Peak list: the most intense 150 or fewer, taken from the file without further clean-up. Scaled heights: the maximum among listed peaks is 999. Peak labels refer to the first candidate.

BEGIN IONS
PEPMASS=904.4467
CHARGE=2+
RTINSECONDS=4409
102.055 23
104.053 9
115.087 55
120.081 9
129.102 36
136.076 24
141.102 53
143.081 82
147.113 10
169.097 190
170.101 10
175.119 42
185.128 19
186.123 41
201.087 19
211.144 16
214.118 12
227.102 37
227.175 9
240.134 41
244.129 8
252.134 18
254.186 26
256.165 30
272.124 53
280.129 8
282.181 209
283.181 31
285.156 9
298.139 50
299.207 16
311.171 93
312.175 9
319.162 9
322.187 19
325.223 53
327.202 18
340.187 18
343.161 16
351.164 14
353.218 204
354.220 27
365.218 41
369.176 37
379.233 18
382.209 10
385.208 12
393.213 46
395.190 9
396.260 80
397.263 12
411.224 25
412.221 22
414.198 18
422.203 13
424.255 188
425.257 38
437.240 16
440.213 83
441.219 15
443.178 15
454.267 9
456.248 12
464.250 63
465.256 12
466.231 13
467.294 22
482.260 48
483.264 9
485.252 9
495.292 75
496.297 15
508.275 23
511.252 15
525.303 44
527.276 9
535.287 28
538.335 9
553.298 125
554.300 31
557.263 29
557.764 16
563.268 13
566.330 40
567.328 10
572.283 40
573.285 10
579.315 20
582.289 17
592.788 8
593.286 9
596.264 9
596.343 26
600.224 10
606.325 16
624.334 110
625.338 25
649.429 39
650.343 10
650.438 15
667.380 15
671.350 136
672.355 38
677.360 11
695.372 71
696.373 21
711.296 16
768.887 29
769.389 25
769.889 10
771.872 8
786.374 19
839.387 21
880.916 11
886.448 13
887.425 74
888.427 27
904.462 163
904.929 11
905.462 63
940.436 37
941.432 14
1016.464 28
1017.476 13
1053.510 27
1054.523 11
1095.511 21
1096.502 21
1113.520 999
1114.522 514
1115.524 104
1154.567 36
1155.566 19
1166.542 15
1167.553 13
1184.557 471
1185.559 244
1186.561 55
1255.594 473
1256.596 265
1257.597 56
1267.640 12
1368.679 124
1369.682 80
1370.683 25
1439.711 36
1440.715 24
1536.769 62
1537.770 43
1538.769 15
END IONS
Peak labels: y1 +R 175.119 | y2 +F 322.187 | y3 +Y 485.252 | y4 +S 572.283 | y5 +V 671.350 | y6 +D 786.374 | y7 +T 887.425 | y8 +E 1016.464 | y9 +P 1113.520 | y9^2 557.263 | y10 +A 1184.557 | y11 +A 1255.594 | y12 +L 1368.679 | y13 +A 1439.711 | y14 +P 1536.769 | y14^2 768.887 | b2 +AA 143.081 | b3 +E 272.124 | b4 +P 369.176 | b5 +A 440.213 | b6 +L 553.298 | b7 +A 624.334 | b8 +A 695.372 | y9-18 1095.511 | y9-17 1096.502 | y10-18 1166.542 | b4-18 351.164 | b5-18 422.203 | b6-18 535.287 | b7-18 606.325 | b8-18 677.360 | a2 115.087 | a3 244.129 | a5 412.221 | a6 525.303 | a7 596.343 | a8 667.380 | internal-PA-28 141.102 | internal-PA 169.097 | internal-AL 185.128 | internal-AE 201.087 | internal-EP 227.102 | internal-AAP 240.134 | internal-ALA 256.165 | internal-AEP-18 280.129 | internal-PAL 282.181 | internal-AEP 298.139 | internal-ALAA 327.202 | internal-PALA 353.218 | internal-EPAL 411.224 | internal-PALAA 424.255 | internal-PETD 443.178 | imm(E) 102.055 | imm(F) 120.081 | imm(Y) 136.076 | internal-PA 13C 170.101 | internal-PAL 13C 283.181 | internal-PALA 13C 354.220 | internal-PALAA 13C 425.257 | b5 13C 441.219 | b6 13C 554.300 | y9^2 13C 557.764 | y4 13C 573.285 | b7 13C 625.338 | y5 13C 672.355 | b8 13C 696.373 | y14^2 13C 769.389 | y14^2 13C2 769.889 | y7 13C 888.427 | y8 13C 1017.476 | y9 13C 1114.522 | y9 13C2 1115.524 | y10-18 13C 1167.553 | y10 13C 1185.559 | y10 13C2 1186.561 | y11 13C 1256.596 | y11 13C2 1257.597 | y12 13C 1369.682 | y12 13C2 1370.683 | y13 13C 1440.715 | y14 13C 1537.770 | y14 13C2 1538.769
Suggested sequence: AAEPALAAPETDVSYFR
Chance of being right: 99%
Theoretical neutral mass: 1806.8788 Da
Error: +0.0 ppm
Explained intensity: 79%
Bond coverage: 15 of 16
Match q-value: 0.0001
Protein match: Transcription antitermination protein NusB (nusB, Q9KPU5)
Position in protein: 51-67
Residues the ladder does not order: none

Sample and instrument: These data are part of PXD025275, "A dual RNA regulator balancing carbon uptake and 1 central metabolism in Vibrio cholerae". Sample species: Vibrio cholerae O1 biovar El Tor str. N16961. Experimental condition: material: cell lysate immunoprecipitate; genotype: wild type with empty vector control; treatment: anti-FLAG pull-down; medium: LB; time: mid-log phase. Cleavage enzyme: trypsin. Fragment spectra were generated by HCD and measured on Q Exactive Plus.